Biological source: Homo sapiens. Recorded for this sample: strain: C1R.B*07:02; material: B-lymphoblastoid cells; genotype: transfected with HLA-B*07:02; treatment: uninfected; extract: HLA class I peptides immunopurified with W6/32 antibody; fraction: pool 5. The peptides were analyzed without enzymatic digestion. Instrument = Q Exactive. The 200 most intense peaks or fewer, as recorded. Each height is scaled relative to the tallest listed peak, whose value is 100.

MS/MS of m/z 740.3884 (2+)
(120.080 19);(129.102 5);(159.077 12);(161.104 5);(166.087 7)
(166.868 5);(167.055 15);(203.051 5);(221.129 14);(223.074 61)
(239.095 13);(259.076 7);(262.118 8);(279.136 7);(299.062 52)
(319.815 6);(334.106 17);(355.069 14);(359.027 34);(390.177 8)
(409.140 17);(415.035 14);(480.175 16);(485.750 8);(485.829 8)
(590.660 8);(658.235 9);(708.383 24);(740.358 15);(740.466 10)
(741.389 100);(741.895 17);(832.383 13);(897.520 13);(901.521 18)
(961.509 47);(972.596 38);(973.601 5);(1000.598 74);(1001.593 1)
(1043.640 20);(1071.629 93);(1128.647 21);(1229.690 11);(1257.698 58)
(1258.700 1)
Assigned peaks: 223.074: y2 | 409.140: y4 | 480.175: y5 | 961.509: y9 | 159.077: b2 | 901.521: b8 | 1000.598: b9 | 1071.629: b10 | 1128.647: b11 | 1257.698: b12 | 334.106: y3-H2O | 897.520: y9-CH4SO | 972.596: a9 | 1043.640: a10 | 1229.690: a12 | 708.383: precursor-CH4SO(2+) | 262.118: int FN | 120.080: Imm-F | 973.601: a9 13C | 1001.593: b9 13C | 1258.700: b12 13C
Likeliest peptide: GTFNVIRLVAGEM[Oxidation]G
Match confidence: 99%
PTMs: oxidation on M13; Molecular formula: C64H106N18O20S; Calculated monoisotopic mass: 1478.7551 Da; Residues the ladder does not order: G1-T2, F3-V5, I6-L8, M13-G14